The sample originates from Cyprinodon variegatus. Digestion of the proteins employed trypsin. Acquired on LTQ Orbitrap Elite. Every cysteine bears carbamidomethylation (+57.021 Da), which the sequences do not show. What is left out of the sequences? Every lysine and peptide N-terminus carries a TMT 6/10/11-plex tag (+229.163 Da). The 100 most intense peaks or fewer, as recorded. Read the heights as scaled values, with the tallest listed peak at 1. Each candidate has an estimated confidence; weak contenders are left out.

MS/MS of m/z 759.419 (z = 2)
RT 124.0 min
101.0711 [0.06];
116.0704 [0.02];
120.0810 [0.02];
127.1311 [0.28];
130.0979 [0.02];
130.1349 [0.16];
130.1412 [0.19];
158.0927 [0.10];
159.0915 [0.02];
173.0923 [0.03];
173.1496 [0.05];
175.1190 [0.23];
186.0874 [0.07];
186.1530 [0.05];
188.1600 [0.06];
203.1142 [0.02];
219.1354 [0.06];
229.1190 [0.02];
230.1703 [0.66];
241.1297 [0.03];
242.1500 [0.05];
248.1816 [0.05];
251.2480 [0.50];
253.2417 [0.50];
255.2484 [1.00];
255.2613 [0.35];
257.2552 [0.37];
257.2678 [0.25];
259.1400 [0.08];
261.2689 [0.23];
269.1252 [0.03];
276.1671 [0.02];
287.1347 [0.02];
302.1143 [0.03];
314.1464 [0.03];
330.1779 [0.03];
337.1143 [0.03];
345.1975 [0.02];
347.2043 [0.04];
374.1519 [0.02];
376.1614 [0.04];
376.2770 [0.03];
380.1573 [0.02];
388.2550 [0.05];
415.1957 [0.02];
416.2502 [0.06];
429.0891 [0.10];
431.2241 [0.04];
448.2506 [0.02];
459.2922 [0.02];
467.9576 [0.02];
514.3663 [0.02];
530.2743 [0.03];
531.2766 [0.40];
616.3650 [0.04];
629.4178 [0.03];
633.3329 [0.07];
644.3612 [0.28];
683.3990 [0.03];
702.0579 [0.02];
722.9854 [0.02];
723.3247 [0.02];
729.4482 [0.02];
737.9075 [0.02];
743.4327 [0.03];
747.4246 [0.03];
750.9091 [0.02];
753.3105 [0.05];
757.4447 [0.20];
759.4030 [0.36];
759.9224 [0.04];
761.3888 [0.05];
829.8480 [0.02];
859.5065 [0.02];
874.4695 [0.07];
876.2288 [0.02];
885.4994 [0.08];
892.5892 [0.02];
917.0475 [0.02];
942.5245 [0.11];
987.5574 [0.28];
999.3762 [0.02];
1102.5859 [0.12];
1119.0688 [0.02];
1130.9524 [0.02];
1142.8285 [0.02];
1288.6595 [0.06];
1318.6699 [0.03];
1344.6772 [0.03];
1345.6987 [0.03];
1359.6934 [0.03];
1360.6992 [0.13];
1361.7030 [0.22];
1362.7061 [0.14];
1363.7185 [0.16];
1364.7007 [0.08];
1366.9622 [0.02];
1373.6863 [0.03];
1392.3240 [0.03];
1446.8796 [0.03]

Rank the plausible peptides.
WN[+0.9840]LLQGQTATR - 99%

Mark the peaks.
Q immonium (101.0711) | reporter ion (127.1311) | reporter ion (130.1349) | reporter ion (130.1412) | y1-NH3 (158.0927) | W immonium (159.0915) | y1 (175.1190) | tag ion (230.1703) | y2-NH3 (259.1400) | int. GQT-H2O (269.1252) | y2 (276.1671) | int. GQT (287.1347) | int. QGQ (314.1464) | y3-NH3 (330.1779) | y3 (347.2043) | a1 (388.2550) | int. QGQT (415.1957) | b1 (416.2502) | y4-NH3 (431.2241) | y4 (448.2506) | b2 (531.2766) | a3 (616.3650) | y6 (633.3329) | b3 (644.3612) | a4 (729.4482) | precursor-NH3++ (750.9091) | b4 (757.4447) | y7 (761.3888) | y8 (874.4695) | b5 (885.4994) | b6 (942.5245) | y9 (987.5574) | y10 (1102.5859)

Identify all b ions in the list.
b1, b2, b3, b4, b5 and b6.

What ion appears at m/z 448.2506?
That's y4 at m/z 448.2506, in other words the last 4 residues (TATR), charge 1+.

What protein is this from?
Keratin 8 (A0A3Q2DAH1), residues 148 to 158.